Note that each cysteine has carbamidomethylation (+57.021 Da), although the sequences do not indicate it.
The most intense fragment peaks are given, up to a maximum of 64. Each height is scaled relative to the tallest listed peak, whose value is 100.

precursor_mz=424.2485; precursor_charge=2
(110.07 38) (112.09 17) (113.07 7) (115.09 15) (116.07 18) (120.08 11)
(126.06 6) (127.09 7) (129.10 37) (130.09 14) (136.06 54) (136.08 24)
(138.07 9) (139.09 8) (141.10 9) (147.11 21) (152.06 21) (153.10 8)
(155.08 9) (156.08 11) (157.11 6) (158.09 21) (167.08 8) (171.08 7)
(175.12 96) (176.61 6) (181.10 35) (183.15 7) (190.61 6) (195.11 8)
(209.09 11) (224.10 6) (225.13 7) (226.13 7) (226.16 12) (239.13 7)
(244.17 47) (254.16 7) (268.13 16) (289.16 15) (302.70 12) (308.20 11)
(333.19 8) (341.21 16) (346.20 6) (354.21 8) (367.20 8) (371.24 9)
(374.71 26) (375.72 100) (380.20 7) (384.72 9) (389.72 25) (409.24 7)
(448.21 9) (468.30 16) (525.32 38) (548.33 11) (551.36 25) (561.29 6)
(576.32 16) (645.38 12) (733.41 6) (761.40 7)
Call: KPVNPHR, 0.30; else none of these, 0.70
Fragment assignments:
* 175.12 = y1
* 226.16 = b2
* 157.11 = y1-H2O
* 158.09 = y1-NH3
* 308.20 = b3-NH3
* 110.07 = H immonium
* 112.09 = R-NH3 immonium

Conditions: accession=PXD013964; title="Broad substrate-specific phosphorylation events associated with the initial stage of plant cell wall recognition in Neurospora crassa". Origin (species): Neurospora crassa. Recorded for this sample: strain: FGSC 2489; genotype: wild type; medium: Vogel's salts, pre-grown on 2% sucrose; treatment: D-xylose; dose: 2 mM; time: 2 minute; extract: IMAC phosphopeptide enrichment. The proteins had been digested by trypsin. For these measurements the instrument was Q Exactive.